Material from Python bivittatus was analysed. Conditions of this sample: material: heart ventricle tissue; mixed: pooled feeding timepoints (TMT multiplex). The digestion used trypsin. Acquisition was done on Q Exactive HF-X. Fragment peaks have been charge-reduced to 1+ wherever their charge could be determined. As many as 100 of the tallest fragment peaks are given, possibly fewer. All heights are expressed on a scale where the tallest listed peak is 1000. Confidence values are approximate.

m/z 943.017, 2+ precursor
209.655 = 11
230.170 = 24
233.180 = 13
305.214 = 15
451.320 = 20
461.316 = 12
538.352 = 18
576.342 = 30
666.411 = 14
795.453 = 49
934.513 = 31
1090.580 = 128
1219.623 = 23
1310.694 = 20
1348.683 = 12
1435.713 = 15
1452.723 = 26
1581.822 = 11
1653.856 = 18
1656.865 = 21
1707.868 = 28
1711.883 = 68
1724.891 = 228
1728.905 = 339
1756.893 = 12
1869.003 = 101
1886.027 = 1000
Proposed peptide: [TMTpro]-RDSALQDEQSK[TMTpro]
Reliability: 90%
PTMs: a TMTpro tag on the N-terminus and a TMTpro tag on K11
Molecular formula: C66[13C]14H135N19[15N]4O28
Explained intensity: 13%
Backbone bonds with an ion: 6 of 10
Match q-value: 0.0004
Protein match: Alpha-actinin-4 (ACTN4, A0A9F5IVS1)
Neutral mass: 1884.019 Da
Residues whose order the peaks leave open: S3-D7
Matched peaks: 1090.580 is b(7)+, 795.453 is y(4)+, 576.342 is b(2)+, 1219.623 is b(8)+, 451.320 is y(1)+, 538.352 is y(2)+, 305.214 is cleaved tag, 666.411 is y(3)+, 461.316 is b(1)+